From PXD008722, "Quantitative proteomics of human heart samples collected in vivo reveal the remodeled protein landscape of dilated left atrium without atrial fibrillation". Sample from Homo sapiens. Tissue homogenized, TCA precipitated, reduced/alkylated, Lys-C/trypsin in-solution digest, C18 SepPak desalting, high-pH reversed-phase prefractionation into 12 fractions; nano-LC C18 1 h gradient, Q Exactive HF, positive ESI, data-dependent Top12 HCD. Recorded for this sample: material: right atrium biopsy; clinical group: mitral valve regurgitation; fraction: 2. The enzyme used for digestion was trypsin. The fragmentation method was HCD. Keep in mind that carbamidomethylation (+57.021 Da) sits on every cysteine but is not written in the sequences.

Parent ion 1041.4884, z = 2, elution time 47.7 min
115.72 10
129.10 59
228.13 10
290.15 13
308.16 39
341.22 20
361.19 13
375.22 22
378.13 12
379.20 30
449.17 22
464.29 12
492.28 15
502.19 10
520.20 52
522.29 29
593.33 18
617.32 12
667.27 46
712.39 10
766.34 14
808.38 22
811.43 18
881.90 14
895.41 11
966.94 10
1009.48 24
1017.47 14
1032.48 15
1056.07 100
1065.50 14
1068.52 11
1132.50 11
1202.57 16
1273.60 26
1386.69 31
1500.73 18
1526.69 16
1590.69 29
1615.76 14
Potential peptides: no reliable match